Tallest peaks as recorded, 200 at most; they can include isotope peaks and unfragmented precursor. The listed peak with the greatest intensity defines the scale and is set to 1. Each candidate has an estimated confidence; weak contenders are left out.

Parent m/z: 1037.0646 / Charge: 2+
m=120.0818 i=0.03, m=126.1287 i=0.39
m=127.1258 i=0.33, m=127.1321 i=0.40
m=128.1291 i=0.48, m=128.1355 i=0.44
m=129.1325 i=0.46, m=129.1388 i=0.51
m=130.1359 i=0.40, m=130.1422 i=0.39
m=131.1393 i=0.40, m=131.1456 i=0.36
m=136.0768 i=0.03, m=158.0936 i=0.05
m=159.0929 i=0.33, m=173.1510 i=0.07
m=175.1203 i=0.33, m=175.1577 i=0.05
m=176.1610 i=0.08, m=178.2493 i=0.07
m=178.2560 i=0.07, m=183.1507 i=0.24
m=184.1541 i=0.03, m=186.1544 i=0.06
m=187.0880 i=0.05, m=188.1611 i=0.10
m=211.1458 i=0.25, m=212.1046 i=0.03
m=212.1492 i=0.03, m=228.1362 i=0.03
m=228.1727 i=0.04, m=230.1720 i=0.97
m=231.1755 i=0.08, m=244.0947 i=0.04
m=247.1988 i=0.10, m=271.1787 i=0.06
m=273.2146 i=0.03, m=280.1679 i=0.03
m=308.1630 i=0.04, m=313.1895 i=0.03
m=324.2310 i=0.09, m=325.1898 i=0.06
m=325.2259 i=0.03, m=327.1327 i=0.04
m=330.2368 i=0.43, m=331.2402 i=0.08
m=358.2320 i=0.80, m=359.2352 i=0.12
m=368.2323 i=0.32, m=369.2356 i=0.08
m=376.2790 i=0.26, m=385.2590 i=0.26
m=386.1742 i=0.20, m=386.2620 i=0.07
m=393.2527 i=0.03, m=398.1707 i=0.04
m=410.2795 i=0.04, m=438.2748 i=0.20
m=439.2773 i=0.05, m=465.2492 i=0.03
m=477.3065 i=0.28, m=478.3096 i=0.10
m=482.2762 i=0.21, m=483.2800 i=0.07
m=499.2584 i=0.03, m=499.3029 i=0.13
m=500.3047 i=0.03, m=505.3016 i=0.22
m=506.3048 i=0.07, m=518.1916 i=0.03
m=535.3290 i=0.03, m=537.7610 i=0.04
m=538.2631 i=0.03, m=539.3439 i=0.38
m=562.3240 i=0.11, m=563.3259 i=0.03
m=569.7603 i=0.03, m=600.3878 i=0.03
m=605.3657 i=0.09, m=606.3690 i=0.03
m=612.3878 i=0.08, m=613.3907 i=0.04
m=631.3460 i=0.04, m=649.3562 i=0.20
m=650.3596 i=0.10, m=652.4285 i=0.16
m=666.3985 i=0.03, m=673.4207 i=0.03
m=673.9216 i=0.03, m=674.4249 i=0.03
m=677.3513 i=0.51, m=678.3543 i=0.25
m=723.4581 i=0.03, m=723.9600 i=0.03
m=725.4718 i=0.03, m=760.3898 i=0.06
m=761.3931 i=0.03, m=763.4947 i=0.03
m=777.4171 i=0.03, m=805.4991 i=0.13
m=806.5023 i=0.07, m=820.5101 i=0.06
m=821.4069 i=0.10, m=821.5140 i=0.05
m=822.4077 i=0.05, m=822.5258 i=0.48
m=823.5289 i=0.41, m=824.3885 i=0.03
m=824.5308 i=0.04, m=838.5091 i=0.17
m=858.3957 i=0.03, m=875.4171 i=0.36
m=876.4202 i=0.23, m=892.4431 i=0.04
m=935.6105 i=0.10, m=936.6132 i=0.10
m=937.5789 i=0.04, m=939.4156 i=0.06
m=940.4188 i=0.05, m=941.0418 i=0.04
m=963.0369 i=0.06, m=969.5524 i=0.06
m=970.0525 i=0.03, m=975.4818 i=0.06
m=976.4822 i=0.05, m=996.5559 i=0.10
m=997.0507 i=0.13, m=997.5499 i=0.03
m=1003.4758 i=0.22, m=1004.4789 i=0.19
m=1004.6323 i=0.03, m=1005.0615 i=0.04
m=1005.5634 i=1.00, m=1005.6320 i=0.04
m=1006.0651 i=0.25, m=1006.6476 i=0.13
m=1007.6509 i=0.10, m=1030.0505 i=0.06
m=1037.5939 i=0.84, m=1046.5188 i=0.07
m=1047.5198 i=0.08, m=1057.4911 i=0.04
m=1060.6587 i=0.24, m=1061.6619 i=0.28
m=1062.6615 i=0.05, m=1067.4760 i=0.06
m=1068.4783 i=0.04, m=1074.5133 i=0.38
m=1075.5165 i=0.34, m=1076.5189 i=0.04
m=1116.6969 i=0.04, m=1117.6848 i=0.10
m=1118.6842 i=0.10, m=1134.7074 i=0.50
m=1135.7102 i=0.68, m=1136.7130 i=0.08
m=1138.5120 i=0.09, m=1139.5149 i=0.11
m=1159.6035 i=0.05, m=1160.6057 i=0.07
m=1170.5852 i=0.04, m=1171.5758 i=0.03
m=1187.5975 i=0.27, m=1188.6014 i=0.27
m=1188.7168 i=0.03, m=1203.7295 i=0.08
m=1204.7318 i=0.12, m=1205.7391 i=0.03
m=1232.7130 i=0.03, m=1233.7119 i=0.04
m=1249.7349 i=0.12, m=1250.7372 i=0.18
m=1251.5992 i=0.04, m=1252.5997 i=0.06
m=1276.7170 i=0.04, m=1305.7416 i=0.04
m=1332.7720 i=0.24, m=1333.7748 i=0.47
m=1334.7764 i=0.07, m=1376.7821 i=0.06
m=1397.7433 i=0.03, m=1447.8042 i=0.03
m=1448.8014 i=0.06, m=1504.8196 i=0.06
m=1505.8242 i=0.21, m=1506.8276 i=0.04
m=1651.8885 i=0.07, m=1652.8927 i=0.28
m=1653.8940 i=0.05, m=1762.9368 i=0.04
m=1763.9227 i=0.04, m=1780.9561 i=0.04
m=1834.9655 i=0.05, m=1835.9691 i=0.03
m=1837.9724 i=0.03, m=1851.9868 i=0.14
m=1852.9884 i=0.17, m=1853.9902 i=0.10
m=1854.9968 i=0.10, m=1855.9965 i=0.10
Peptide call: [TMT6plex]-QFGDM[Oxidation]DQAIPLLNPLR [secure]
PTMs: a TMT 6/10/11-plex tag on the N-terminus and oxidation on M5
Elemental formula: C89[13C]4H150N23[15N]O27S
Precursor mass error: +10.6 ppm
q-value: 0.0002
Protein: Phenylalanine--tRNA ligase beta subunit (pheT, B8G0L9)
Organism: Desulfitobacterium hafniense
Precursor neutral mass: 2072.115 Da
Stretches of unproven order: P14-L15
What each peak is:
imm F	120.08
reporter	126.13
reporter	127.13
reporter	127.13
reporter	128.13
reporter	128.14
reporter	129.13
reporter	129.14
reporter	130.14
reporter	130.14
reporter	131.14
reporter	131.15
y1-NH3	158.09
y1	175.12
whole tag	230.17
whole tag M+1	231.18
y2-NH3	271.18
QAI internal	313.19
IPL internal	324.23
LNP internal	325.19
a1	330.24
a1 M+1	331.24
b1	358.23
b1 M+1	359.24
y3-NH3	368.23
y3-NH3 M+1	369.24
y3	385.26
y3 M+1	386.26
PLLN internal	438.27
PLLN internal M+1	439.28
a2	477.31
a2 M+1	478.31
y4-NH3	482.28
y4-NH3 M+1	483.28
y4	499.30
y4 M+1	500.30
b2	505.30
b2 M+1	506.30
PLLNP internal	535.33
b3	562.32
b3 M+1	563.33
y5	612.39
y5 M+1	613.39
a4	649.36
a4 M+1	650.36
b4	677.35
b4 M+1	678.35
y6	725.47
b5-CH4SO	760.39
b5-CH4SO M+1	761.39
y7-NH3	805.50
y7-NH3 M+1	806.50
y7	822.53
y7 M+1	823.53
b5	824.39
y7 M+2	824.53
b6-CH4SO	875.42
b6-CH4SO M+1	876.42
y8	935.61
y8 M+1	936.61
b6	939.42
b6 M+1	940.42
b7-CH4SO	1003.48
b7-CH4SO M+1	1004.48
prec-CH4SO++	1005.06
y9	1006.65
y9 M+1	1007.65
b7	1067.48
b7 M+1	1068.48
b8-CH4SO	1074.51
b8-CH4SO M+1	1075.52
b8-CH4SO M+2	1076.52
y10-NH3	1117.68
y10-NH3 M+1	1118.68
y10	1134.71
y10 M+1	1135.71
y10 M+2	1136.71
b8	1138.51
b8 M+1	1139.51
b9-CH4SO	1187.60
b9-CH4SO M+1	1188.60
y11-NH3	1232.71
y11-NH3 M+1	1233.71
y11	1249.73
y11 M+1	1250.74
b9	1251.60
b9 M+1	1252.60
y12-CH4SO	1332.77
b11-CH4SO	1397.74
y13-CH4SO	1447.80
y14-CH4SO	1504.82
y15-CH4SO	1651.89

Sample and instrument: In terms of species, the sample is from Desulfitobacterium hafniense DCB-2. Sample conditions: strain: DCB-2; material: cells; extract: OFF-Gel peptide fraction; fraction: 01. Proteolytic enzyme: trypsin. Spectra were recorded on Orbitrap Fusion Lumos using HCD fragmentation.